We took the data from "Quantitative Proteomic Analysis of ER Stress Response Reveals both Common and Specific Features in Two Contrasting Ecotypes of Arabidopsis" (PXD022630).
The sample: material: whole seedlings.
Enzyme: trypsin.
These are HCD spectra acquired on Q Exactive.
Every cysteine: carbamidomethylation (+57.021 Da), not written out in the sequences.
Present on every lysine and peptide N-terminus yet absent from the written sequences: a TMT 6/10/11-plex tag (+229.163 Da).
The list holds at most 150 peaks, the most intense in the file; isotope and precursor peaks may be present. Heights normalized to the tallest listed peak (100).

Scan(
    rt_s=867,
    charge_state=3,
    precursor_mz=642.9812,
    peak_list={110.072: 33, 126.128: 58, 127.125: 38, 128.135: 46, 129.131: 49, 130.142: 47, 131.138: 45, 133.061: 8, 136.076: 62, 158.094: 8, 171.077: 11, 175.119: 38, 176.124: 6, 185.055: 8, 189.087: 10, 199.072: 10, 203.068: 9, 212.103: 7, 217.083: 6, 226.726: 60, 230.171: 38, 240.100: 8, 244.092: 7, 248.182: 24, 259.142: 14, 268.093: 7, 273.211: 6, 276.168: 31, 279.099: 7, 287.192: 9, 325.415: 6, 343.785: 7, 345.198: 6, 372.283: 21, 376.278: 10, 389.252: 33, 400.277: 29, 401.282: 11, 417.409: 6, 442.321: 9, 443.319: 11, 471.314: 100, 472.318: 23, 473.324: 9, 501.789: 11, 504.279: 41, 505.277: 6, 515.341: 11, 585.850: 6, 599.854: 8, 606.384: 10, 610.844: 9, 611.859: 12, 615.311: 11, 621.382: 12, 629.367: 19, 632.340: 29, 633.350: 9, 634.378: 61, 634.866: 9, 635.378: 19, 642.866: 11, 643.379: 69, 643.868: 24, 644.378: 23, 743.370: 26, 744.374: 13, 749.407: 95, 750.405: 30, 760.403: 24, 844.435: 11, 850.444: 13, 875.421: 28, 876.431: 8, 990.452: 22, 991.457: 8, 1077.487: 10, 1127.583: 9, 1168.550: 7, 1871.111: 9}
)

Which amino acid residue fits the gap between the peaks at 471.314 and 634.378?
Observed difference: 163.064. Matching residue: tyrosine (Y). Residue mass: 163.063.

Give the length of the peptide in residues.
Peptide length = 15 residues.

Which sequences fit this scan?
GLAYDTSDDQQDITR - very likely, 90%

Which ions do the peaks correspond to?
126.128 tag reporter, 127.125 tag reporter, 128.135 tag reporter, 129.131 tag reporter, 130.142 tag reporter, 131.138 tag reporter, 136.076 immonium Y, 158.094 y1-NH3, 171.077 internal TS-H2O, 175.119 y1, 176.124 y1 isotope, 185.055 internal SD-H2O, 189.087 internal TS, 199.072 internal DT-H2O, 203.068 internal SD, 217.083 internal DT, 230.171 whole tag, 244.092 internal DQ, 259.142 y2-NH3, 276.168 y2, 279.099 internal YD, 287.192 b1, 372.283 a2, 389.252 y3, 400.277 b2, 401.282 b2 isotope, 443.319 a3, 471.314 b3, 472.318 b3 isotope, 473.324 b3 2nd isotope, 504.279 y4, 505.277 y4 isotope, 606.384 a4, 615.311 y5-NH3, 632.340 y5, 633.350 y5 isotope, 634.378 b4, 635.378 b4 isotope, 743.370 y6-NH3, 744.374 y6-NH3 isotope, 749.407 b5, 750.405 b5 isotope, 760.403 y6, 850.444 b6, 875.421 y7, 876.431 y7 isotope, 990.452 y8, 991.457 y8 isotope, 1077.487 y9

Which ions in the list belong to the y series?
y1, y2, y3, y4, y5, y6, y7, y8 and y9.